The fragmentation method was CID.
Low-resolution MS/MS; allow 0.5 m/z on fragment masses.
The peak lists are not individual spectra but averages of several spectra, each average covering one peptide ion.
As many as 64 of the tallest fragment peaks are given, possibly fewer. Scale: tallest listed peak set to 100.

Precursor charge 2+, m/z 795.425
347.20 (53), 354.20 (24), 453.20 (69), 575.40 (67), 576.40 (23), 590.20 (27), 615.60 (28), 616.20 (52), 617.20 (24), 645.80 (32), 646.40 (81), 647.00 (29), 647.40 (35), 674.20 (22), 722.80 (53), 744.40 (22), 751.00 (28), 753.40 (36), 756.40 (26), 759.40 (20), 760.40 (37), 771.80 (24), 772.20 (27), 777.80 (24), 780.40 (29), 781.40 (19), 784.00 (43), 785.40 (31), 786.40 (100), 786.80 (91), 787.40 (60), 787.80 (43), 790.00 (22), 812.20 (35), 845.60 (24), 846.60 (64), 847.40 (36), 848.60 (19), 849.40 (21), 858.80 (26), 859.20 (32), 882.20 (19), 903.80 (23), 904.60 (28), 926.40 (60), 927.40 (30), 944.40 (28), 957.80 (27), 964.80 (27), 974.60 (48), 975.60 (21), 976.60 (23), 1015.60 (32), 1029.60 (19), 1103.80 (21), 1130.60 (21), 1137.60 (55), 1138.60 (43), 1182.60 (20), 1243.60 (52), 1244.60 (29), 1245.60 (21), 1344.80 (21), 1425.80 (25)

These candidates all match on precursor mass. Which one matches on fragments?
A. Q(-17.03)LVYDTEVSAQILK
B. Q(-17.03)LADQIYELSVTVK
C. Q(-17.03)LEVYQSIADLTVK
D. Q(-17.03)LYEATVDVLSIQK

Q(-17.03)LEVYQSIADLTVK, option C. For the b and y ions, the match counts are 1 for A, 7 for B, 16 for C and 1 for D.

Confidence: very strong, 99%
Fragment ions: 347.20 [y3+], 575.40 [y5+], 646.40 [y6+], 759.40 [y7+], 846.60 [y8+], 974.60 [y9+], 1137.60 [y10+], 354.20 [b3+], 453.20 [b4+], 616.20 [b5+], 744.40 [b6+], 944.40 [b8+], 1015.60 [b9+], 1130.60 [b10+], 1243.60 [b11+], 1344.80 [b12+], 1425.80 [b13-H2O+], 786.40 [precursor-H2O++], 576.40 [y5+ 13C], 617.20 [b5+ 13C], 847.40 [y8+ 13C], 975.60 [y9+ 13C], 1138.60 [y10+ 13C], 1244.60 [b11+ 13C]